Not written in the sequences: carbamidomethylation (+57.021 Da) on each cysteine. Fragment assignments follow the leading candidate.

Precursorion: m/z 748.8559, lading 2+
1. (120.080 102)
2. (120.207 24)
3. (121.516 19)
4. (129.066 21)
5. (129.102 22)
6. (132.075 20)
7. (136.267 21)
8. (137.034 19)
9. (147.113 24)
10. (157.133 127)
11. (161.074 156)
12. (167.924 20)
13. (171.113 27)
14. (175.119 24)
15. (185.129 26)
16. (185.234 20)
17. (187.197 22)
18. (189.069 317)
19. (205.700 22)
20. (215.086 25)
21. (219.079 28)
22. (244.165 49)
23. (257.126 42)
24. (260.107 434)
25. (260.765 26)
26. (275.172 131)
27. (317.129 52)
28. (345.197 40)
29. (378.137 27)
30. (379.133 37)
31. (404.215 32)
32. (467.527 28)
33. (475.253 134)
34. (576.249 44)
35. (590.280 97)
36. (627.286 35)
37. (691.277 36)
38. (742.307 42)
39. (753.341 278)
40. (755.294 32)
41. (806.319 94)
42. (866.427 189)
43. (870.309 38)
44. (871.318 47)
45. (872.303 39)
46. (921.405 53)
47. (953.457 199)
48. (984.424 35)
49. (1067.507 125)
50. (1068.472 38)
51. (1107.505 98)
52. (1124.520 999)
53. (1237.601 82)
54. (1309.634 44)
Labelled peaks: GA internal = 129.066, y1-H2O = 129.102, y1 = 147.113, AI-CO internal = 157.133, a2 = 161.074, IG internal = 171.113, AI internal = 185.129, b2 = 189.069, b3 = 260.107, y3 = 275.172, y4 = 404.215, y5 = 475.253, y6 = 590.280, y7 = 753.341, y8 = 866.427, y9 = 953.457, y10 = 1067.507, y11-NH3 = 1107.505, y11 = 1124.520, y12 = 1237.601
Proposed peptide: GMAIGNSLYDAEGAK (99%)
Formula: C63H101N17O23S; Calculated mass: 1495.6977 Da; Bond coverage: 12 of 14; Order not fixed by the main ion series: G1-M2, G13-A14

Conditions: Species in the dataset: Spodoptera frugiperda and Trichoplusia ni. Conditions of this sample: strain: High Five; material: cells; extract: tryptic peptides, high pH reversed-phase prefractionated; method: MaxQuant Andromeda peak list, HCD FTMS. Digested with trypsin. Fragments with a clear isotope pattern were recalculated as singly charged ions.